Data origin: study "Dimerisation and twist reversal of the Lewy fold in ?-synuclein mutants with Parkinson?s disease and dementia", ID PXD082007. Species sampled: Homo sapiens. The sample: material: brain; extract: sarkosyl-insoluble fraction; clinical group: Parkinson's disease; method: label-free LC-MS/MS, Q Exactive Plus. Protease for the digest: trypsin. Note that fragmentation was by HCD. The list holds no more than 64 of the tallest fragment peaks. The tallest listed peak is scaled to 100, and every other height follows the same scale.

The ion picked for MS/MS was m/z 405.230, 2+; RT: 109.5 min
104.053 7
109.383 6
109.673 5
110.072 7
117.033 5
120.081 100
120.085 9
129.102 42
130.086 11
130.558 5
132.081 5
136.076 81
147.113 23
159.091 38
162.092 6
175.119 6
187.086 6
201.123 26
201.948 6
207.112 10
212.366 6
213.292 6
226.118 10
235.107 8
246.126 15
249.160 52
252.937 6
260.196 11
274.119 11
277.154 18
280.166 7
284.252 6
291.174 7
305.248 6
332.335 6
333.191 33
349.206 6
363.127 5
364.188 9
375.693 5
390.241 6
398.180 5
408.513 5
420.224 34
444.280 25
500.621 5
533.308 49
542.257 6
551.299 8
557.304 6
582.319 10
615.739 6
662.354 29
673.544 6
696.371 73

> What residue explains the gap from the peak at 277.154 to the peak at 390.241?
The peaks are 113.087 apart, matching leucine or isoleucine (L/I) with residue mass 113.084.

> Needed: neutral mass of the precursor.
Evaluating 2 × (m/z − 1.00728) gives 808.445 Da.

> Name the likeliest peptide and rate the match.
IYLSSAR
Chance of being right: 98%

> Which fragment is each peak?
175.12  y1
333.19  y3
420.22  y4
533.31  y5
696.37  y6
277.15  b2
390.24  b3
249.16  a2
364.19  int. YLS
136.08  immonium Y

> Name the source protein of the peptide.
Mitogen-activated protein kinase kinase kinase 1 (MAP3K1, Q13233), residues 819 to 825.

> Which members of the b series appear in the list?
b2 and b3.